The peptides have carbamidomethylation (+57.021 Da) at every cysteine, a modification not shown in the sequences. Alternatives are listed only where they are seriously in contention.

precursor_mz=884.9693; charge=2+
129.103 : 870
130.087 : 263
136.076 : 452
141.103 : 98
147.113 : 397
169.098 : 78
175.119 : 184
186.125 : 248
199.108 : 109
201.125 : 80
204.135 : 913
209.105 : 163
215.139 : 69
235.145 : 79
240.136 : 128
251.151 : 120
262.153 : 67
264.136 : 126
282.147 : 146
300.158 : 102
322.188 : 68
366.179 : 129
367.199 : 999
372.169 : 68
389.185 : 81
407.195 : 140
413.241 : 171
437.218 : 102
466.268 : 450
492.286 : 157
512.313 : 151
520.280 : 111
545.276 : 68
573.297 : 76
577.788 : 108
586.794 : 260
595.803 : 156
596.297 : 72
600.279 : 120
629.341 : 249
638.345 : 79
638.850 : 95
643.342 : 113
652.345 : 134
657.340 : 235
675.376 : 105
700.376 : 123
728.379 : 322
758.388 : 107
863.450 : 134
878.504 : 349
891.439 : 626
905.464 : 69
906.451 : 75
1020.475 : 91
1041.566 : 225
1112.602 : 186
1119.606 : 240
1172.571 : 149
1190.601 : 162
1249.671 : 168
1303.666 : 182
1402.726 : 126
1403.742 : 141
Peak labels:
mz,ion
147.113,y1+
204.135,y2+
367.199,y3+
466.268,y4+
878.504,y8+
1041.566,y9+
1112.602,y10+
1249.671,y11+
407.195,b3+
520.280,b4+
657.340,b5+
728.379,b6+
891.439,b7+
545.276,b9++
1190.601,b10+
595.803,b10++
1303.666,b11+
652.345,b11++
1402.726,b12+
129.103,y1-H2O+
130.087,y1-NH3+
186.125,y2-H2O+
389.185,b3-H2O+
437.218,b7-H2O++
1172.571,b10-H2O+
586.794,b10-H2O++
643.342,b11-H2O++
492.286,a4+
629.341,a5+
863.450,a7+
199.108,int. PT
209.105,int. HA
215.139,int. TI
251.151,int. LH
282.147,int. PTT-H2O
300.158,int. PTT
322.188,int. LHA
366.179,int. DLH
372.169,int. HAY
413.241,int. PTTI
512.313,int. PTTIV
675.376,int. PTTIVY
136.076,Y immonium
Top hit: KYDLHAYPTTIVYGK (near certain)
Calculated monoisotopic mass: 1767.9196 Da | Error: +2.5 ppm | Matched intensity: 82% | Backbone bonds with an ion: 11 of 14 | From protein: Similar to thioredoxin-like protein (tlpA, Q1PWV9) | Organism: Kuenenia stuttgartiensis | Stretches of unproven order: K1-D3, P8-T9

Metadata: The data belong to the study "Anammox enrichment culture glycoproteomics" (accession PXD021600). The study's record names Candidatus Kuenenia stuttgartensis and Candidatus Brocadia sapporoensis. Protease: trypsin. The peptide ions were fragmented by HCD; the mass spectrometer was Q Exactive.